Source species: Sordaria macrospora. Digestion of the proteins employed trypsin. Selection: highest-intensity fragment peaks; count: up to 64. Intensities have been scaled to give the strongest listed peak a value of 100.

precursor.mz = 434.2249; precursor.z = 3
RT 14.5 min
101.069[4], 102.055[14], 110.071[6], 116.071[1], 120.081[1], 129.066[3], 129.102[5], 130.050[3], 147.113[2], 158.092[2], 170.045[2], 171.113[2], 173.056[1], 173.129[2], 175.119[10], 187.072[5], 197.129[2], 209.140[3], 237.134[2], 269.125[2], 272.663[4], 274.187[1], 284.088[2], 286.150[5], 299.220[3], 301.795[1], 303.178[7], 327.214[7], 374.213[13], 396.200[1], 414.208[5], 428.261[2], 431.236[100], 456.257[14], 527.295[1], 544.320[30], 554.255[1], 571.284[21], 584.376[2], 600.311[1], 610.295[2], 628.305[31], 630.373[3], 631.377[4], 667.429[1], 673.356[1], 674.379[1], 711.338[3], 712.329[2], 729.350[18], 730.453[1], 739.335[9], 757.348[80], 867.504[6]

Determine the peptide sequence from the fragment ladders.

Since the precursor at m/z 434.2249 has charge 3+, its neutral mass is 1299.653 Da.

Here is the y series, read from the C-terminus and starting from water plus a proton (19.018):
y1 175.119: +156.101 = R
y2 303.178: +128.059 = Q
y3 374.213: +71.035 = A
y4 431.236: +57.023 = G
y5 544.320: +113.084 = L/I
y6 673.356: +129.036 = E
What remains between the final y ion and the whole peptide (MH+)? 627.30 = a stretch of undetermined residues

b series, read from the N-terminus, starting from a proton (1.007):
b? 327.214: +326.207 = a stretch of undetermined residues
b? 456.257: +129.043 = E
b? 571.284: +115.027 = D
b? 628.305: +57.021 = G
b? 757.348: +129.043 = E

The steps fix [326.207 Da]EDGELGAQR, where a mass stands for residues that they leave open. Leu and Ile weigh the same, so both are written L.

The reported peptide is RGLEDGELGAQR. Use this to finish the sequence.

RGL weighs 326.207, for the gap of 326.207.
Peptide mass: 1299.653 Da (calculated).

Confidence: 0.99
Peak assignments: Imm-Q at 101.069 | Imm-E at 102.055 | int(GA) at 129.066 | y1-NH3 at 158.092 | int(GL) at 171.113 | int(DG) at 173.056 | y1 at 175.119 | int(GE) at 187.072 | y5^2 at 272.663 | a3 at 299.220 | y2 at 303.178 | b3 at 327.214 | y3 at 374.213 | y4-NH3 at 414.208 | a4 at 428.261 | y4 at 431.236 | b4 at 456.257 | y5-NH3 at 527.295 | y5 at 544.320 | b5-NH3 at 554.255 | b5 at 571.284 | a6 at 600.311 | b6-H2O at 610.295 | b6 at 628.305 | y6 at 673.356 | a7 at 729.350 | b7-H2O at 739.335 | b7 at 757.348